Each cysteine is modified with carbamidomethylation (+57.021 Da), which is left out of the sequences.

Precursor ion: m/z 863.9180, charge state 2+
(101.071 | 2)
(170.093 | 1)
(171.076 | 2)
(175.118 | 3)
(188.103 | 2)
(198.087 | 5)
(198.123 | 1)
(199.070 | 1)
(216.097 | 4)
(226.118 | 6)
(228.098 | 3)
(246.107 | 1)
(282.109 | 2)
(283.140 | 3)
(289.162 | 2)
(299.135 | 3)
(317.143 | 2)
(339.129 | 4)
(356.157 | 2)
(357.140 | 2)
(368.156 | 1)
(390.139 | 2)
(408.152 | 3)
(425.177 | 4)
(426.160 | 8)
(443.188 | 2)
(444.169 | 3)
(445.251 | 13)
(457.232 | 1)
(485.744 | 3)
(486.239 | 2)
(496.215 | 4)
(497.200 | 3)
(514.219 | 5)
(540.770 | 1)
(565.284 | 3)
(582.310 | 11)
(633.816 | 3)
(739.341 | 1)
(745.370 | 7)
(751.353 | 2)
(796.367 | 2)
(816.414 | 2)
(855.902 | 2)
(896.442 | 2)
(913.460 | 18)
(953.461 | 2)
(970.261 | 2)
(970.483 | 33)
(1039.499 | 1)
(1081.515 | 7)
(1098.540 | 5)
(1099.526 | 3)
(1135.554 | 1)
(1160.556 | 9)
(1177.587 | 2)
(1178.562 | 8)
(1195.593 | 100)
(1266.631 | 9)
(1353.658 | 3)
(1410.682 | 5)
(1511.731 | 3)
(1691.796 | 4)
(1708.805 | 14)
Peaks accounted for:
- y1 +R, 175.118
- y2 +N, 289.162
- y4 +GV, 445.251
- y5 +H, 582.310
- y6 +Y, 745.370
- y7 +A, 816.414
- y8 +P, 913.460
- y8^2, 457.232
- y9 +G, 970.483
- y9^2, 485.744
- y10 +Q, 1098.540
- y11 +P, 1195.593
- y12 +A, 1266.631
- y12^2, 633.816
- y13 +S, 1353.658
- y14 +G, 1410.682
- y15 +T, 1511.731
- b2 +QS, 216.097
- b3 +T, 317.143
- y5-NH3, 565.284
- y8-NH3, 896.442
- y9-NH3, 953.461
- y10-NH3, 1081.515
- y11-NH3, 1178.562
- b2-H2O, 198.087
- b2-NH3, 199.070
- b3-H2O, 299.135
- b4-H2O, 356.157
- b4-NH3, 357.140
- b5-H2O, 443.188
- b5-NH3, 444.169
- b6-H2O, 514.219
- b8-H2O, 739.341
- a1, 101.071
- a2, 188.103
- PQ-CO internal, 198.123
- PQ internal, 226.118
- STG-H2O internal, 228.098
- STG internal, 246.107
- PQG internal, 283.140
First choice: QSTGSAPQGPAYHGVNR (99%)
Modified residues: none
Formula: C72H111N25O25
Monoisotopic mass: 1725.8183 Da
Precursor error: +1.8 ppm
Explained intensity: 79%
Bonds covered: 14 of 16
Measured neutral mass: 1725.821 Da
Order not shown by the fragments: Q1-S2, G14-V15

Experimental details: Cleaved with trypsin. Data were collected on Orbitrap Fusion Lumos.